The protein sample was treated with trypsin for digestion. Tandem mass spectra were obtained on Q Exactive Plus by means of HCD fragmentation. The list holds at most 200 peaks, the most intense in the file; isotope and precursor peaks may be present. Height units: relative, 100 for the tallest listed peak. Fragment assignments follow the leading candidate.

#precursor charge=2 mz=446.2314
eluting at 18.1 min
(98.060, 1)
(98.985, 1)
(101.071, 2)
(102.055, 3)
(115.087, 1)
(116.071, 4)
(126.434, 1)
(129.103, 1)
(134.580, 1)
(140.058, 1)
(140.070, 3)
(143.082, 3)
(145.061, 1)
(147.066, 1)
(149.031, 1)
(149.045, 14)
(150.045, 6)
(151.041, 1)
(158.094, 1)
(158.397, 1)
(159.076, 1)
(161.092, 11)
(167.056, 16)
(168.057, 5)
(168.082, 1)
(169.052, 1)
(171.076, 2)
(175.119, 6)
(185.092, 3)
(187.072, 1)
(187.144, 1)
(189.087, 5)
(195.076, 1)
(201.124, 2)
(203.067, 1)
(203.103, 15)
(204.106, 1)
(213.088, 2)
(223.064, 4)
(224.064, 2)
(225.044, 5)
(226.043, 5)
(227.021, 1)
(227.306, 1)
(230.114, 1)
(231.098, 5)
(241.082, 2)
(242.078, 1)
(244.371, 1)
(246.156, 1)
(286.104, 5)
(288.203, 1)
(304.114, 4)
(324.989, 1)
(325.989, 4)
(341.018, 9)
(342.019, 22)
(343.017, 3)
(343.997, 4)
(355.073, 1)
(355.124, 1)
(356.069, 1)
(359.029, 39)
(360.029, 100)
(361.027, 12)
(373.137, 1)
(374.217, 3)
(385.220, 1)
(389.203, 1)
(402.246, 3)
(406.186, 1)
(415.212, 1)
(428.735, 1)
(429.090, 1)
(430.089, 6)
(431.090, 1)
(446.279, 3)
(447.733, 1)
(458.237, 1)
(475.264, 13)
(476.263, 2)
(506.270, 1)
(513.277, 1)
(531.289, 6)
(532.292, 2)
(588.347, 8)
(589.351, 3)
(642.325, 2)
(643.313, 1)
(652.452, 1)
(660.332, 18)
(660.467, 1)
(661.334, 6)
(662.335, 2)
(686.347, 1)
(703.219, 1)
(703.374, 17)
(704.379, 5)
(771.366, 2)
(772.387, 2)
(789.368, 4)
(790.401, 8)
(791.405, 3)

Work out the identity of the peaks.
imm Q = 101.071, y1-NH3+ = 158.094, a2+ = 161.092, b2-H2O+ = 171.076, y1+ = 175.119, b2+ = 189.087, y2+ = 246.156, b3-H2O+ = 286.104, b3+ = 304.114, y3+ = 374.217, y4-NH3+ = 458.237, y4+ = 475.264, y4+ iso1 = 476.263, y5+ = 588.347, y5+ iso1 = 589.351, y6-NH3+ = 686.347, y6+ = 703.374, y6+ iso1 = 704.379, y7+ = 790.401, y7+ iso1 = 791.405

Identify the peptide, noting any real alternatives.
TSDITQAR
Match confidence: near certain, 99%
Other possibilities: none

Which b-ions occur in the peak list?
b2 and b3.

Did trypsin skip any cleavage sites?
Missed sites: 0.